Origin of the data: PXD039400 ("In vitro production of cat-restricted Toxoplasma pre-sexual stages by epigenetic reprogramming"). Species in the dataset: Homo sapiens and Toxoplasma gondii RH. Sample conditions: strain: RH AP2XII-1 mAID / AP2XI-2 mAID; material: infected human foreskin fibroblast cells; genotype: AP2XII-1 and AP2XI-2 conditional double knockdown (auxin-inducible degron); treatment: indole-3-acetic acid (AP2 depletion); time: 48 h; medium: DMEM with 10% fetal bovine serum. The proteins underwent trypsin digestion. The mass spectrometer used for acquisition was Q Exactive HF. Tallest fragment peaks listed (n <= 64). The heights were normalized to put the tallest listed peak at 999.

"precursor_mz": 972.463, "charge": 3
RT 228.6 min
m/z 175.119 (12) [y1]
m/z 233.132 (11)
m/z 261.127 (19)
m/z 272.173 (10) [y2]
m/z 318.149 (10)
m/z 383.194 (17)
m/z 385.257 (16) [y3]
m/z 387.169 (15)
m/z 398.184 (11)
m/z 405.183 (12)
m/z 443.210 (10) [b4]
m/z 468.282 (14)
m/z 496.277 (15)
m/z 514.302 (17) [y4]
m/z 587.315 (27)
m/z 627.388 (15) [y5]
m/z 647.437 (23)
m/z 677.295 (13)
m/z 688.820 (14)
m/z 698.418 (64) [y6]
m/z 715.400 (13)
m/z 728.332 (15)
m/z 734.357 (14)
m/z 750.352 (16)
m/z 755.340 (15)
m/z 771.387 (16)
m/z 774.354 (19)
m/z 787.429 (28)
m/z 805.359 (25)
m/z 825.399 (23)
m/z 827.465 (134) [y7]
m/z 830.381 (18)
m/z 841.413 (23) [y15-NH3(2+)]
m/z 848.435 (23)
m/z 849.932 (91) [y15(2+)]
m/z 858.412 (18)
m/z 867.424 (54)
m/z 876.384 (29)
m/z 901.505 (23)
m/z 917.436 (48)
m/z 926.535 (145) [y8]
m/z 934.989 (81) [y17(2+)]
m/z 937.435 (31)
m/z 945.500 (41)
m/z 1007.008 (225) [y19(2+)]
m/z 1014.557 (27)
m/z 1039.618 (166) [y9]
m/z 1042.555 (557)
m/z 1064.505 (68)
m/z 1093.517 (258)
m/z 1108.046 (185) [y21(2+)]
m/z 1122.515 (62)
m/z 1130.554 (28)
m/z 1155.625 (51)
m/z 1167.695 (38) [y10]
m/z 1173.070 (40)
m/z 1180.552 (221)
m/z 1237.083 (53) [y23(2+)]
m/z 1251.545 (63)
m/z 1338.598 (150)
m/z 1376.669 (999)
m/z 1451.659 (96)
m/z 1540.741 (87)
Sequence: LAEEEESDGSGLGDDEDKLVEALELPR [99%]
Chemical formula: C121H195N31O52
Explained intensity: 28%
From protein: Sec7 domain-containing protein (BN1205_023560, B6KJR6)
Organism: Toxoplasma gondii
Precursor neutral mass: 2914.367 Da
Probably mixed in: M[Oxidation]LGSYPVSPEFEMVWR [z=2] - 261.13 = b2, 318.15 = b3, 405.18 = b4, 867.42 = y6, 1093.52 = y8, 1180.55 = y9, 1376.67 = y11